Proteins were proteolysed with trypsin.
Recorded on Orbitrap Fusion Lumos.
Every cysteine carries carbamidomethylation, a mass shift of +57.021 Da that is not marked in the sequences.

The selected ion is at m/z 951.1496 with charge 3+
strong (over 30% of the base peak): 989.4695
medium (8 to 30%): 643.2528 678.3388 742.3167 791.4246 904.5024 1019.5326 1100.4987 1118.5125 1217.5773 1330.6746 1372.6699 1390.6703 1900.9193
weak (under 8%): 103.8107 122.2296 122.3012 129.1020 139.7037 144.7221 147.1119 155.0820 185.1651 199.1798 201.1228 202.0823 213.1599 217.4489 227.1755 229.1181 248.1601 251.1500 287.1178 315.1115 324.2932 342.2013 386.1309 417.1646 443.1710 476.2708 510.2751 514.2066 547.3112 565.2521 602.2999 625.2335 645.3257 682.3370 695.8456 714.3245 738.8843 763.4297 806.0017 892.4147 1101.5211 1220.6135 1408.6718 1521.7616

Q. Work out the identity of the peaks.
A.
| m/z | ion |
|---|---|
| 147.11 | y1 |
| 248.16 | y2 |
| 476.27 | y4 |
| 547.31 | y5 |
| 892.41 | y8 |
| 989.47 | y9 |
| 1118.51 | y10 |
| 1217.58 | y11 |
| 1330.67 | y12 |
| 251.15 | b2 |
| 565.25 | b5 |
| 678.34 | b6 |
| 791.42 | b7 |
| 904.50 | b8 |
| 1019.53 | b9 |
| 510.28 | b9++ |
| 1220.61 | b11 |
| 1408.67 | b13 |
| 1521.76 | b14 |
| 129.10 | y1-H2O |
| 1100.50 | y10-H2O |
| 602.30 | b11-NH3++ |
| 645.33 | b12-H2O++ |
| 1390.67 | b13-H2O |
| 695.85 | b13-H2O++ |
| 763.43 | a7 |
| 155.08 | GP internal |
| 185.17 | LV-CO internal |
| 199.18 | LI-CO internal |
| 201.12 | VT internal |
| 202.08 | SN internal |
| 213.16 | LV internal |
| 227.18 | LI internal |
| 229.12 | ID internal |
| 315.11 | GPC internal |
| 342.20 | IID internal |
| 443.17 | PGCQ internal |
| 514.21 | PGCQA internal |
| 643.25 | PGCQAE internal |

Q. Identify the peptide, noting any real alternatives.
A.
1) LHGPCLIIDSNSTILVEPGCQAEVTK (confidence 99%)

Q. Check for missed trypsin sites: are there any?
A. None present.

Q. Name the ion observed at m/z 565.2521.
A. The peak at m/z 565.2521 belongs to b5, i.e. the first 5 residues (LHGPC), charge 1+.

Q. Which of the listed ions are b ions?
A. b2, b5, b6, b7, b8, b9, b11, b13 and b14.